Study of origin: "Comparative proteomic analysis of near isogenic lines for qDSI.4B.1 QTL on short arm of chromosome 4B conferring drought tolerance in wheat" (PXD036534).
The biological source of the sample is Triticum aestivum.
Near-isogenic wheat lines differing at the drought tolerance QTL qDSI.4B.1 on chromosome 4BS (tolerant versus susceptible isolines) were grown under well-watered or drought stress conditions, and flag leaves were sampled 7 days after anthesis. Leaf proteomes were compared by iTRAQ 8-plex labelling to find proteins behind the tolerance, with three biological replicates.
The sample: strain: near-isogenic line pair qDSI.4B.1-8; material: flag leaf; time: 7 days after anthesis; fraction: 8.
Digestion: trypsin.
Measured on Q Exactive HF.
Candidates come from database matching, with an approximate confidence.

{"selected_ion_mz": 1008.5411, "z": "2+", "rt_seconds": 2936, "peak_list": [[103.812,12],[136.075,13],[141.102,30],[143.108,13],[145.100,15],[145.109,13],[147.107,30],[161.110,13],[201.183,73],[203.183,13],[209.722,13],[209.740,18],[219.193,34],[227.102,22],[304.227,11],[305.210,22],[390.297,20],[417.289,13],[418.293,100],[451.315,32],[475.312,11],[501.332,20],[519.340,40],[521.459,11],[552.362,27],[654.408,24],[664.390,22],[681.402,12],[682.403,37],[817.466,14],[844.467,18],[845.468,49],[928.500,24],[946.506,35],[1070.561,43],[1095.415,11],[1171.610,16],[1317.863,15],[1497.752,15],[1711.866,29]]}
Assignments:
  451.315 y1
  552.362 y2
  681.402 y3
  844.467 y4
  1070.561 y6
  1171.610 y7
  418.293 b1
  519.340 b2
  682.403 b3
  845.468 b4
  946.506 b5
  501.332 b2-H2O
  664.390 b3-H2O
  928.500 b5-H2O
  390.297 a1
  654.408 a3
  817.466 a4
  227.102 int. PE
  136.075 immonium Y
  305.210 whole tag
ID: [iTRAQ8plex]-LTYYTPEYETK[iTRAQ8plex] [high, 99%]
Chemical formula: C80[13C]14H142N18[15N]2O28
Monoisotopic mass: 2015.0713 Da
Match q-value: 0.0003